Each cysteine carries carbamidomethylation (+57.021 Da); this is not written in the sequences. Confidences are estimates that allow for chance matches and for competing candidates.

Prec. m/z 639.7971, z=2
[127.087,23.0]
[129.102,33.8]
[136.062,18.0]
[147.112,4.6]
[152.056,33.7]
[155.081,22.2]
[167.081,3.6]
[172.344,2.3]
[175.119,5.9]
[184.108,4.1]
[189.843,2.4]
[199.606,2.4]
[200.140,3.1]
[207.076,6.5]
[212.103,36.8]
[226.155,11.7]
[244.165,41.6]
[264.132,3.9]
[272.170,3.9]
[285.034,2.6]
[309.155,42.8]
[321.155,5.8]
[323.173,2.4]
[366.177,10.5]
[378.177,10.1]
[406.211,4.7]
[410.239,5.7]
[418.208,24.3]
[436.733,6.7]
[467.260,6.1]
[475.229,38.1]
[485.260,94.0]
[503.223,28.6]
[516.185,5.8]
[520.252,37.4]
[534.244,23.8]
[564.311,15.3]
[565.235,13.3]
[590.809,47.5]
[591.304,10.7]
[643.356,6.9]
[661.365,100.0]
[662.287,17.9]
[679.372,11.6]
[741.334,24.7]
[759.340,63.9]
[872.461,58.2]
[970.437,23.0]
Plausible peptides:
1. PGGPPNPPGPS[Phospho]PK (99%)
Modified residues: phosphorylation on S11 | Precursor error: -0.7 ppm | Cleavages seen: 9 of 12 | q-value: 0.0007 | Organism: Homo sapiens
Assigned peaks: 127.087 (a2), 129.102 (y1-H2O), 147.112 (y1), 155.081 (b2), 184.108 (a3), 212.103 (b3), 226.155 (y2-H2O), 244.165 (y2), 309.155 (b4), 366.177 (int(GPPN)), 406.211 (b5), 410.239 (y4-H3PO4), 436.733 (y9-H3PO4^2), 467.260 (y5-H3PO4), 485.260 (y10-H3PO4^2), 503.223 (b6-NH3), 516.185 (int(PPGPS[Phospho])), 520.252 (b6), 534.244 (y10^2), 564.311 (y6-H3PO4), 565.235 (y5), 590.809 (precursor-H3PO4^2), 661.365 (y7-H3PO4), 662.287 (y6), 741.334 (y7-H2O), 759.340 (y7), 872.461 (y9-H3PO4), 970.437 (y9)

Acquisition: The material is from Homo sapiens. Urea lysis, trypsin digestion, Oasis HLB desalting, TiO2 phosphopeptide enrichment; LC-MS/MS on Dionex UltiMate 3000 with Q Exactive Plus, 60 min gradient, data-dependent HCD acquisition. Conditions of this sample: material: cancer cell line. Enzyme: trypsin. The instrument in this experiment was Q Exactive Plus.